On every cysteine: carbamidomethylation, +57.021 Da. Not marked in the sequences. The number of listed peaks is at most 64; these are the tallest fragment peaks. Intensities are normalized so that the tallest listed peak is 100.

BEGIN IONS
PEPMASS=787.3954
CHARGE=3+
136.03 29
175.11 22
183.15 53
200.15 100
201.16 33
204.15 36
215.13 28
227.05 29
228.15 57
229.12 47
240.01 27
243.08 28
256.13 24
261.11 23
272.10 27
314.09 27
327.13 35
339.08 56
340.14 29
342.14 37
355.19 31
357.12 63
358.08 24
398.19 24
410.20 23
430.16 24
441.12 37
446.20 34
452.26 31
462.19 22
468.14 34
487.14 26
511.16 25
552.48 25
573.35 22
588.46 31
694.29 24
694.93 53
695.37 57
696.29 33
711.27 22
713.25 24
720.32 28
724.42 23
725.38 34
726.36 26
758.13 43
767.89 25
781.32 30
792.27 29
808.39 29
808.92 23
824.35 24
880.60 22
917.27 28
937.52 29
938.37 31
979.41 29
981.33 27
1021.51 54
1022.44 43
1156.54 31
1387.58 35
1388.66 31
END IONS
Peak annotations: 204.15 is y2; 430.16 is y4; 588.46 is y6; 725.38 is y7; 1156.54 is y11; 1387.58 is y13; 694.29 is y13++; 767.89 is y14++; 824.35 is y15++; 938.37 is y17++; 228.15 is b2; 357.12 is b3; 243.08 is b4++; 713.25 is b6; 339.08 is b3-H2O; 468.14 is b4-NH3; 808.39 is b7-H2O; 200.15 is a2; 781.32 is precursor-H2O+++; 1388.66 is y13 iso1
Leading candidate: NLEQVEIFACGTSWHASLIGK, firm
Mods: only the fixed ones
Elemental formula: C105H162N28O32S
Theoretical neutral mass: 2359.1631 Da
Cleavages seen: 11 of 20
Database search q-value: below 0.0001
Precursor neutral mass: 2359.164 Da
Residues the ladder does not order: N1-L2, V5-E6, A9-C10, G11-W14, A16-S17, G20-K21

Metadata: Derived from Trichodesmium erythraeum IMS101. Digestion: trypsin. MS instrument: Orbitrap Fusion. Fragments were measured at unit resolution, so match them within 0.5 m/z.